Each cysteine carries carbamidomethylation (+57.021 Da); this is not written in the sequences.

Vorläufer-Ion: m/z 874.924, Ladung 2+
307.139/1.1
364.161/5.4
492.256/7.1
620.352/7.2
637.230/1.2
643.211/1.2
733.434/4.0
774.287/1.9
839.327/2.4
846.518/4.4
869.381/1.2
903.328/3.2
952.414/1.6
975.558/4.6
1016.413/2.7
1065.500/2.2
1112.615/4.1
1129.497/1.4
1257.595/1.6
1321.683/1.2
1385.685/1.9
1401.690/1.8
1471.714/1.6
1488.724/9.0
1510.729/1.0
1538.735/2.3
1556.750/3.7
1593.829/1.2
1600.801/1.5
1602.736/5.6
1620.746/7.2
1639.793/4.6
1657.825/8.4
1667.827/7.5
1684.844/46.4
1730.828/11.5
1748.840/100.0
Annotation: [(307.139, "y2 +CK"), (364.161, "y3 +G"), (492.256, "y4 +K"), (620.352, "y5 +K"), (733.434, "y6 +L"), (846.518, "y7 +L"), (975.558, "y8 +E"), (1112.615, "y9 +H"), (1401.690, "y11 +CE"), (1488.724, "y12 +S"), (637.230, "b5"), (774.287, "b6 +H"), (903.328, "b7 +E"), (1016.413, "b8 +L"), (1129.497, "b9 +L"), (1257.595, "b10 +K"), (1385.685, "b11 +K"), (1602.736, "b13 +GC"), (839.327, "b7-CH4SO"), (952.414, "b8-CH4SO"), (1065.500, "b9-CH4SO"), (1321.683, "b11-CH4SO"), (1538.735, "b13-CH4SO"), (1748.840, "p")]
Possible peptides:
#1 M(+15.99)LSCEHELLKKGCK - 99%
Chemical formula: C72H125N21O23S3
Share of listed intensity explained: 65%
Cleavages seen: 11 of 13
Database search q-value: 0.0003
Protein: Cysteine-rich secretory protein 1 (Crisp1, Q03401)
Position in protein: 221-234
Observed mass: 1747.833 Da
Order not fixed by the main ion series: M1-L2, C4-E5

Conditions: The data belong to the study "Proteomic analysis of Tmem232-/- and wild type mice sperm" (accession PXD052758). This sample is of Mus musculus origin. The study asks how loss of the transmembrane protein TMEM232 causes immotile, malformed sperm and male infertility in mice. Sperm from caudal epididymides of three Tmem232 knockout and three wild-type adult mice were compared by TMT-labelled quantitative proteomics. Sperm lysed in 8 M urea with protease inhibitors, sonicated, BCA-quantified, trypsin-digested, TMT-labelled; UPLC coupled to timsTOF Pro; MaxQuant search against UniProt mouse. Sample conditions: material: sperm from caudal epididymis; time: 8 weeks old; multiplexed genotypes: Tmem232 knockout and wild type. The proteins were cleaved with trypsin. Instrument | timsTOF Pro. Fragment peaks have been charge-reduced to 1+ wherever their charge could be determined.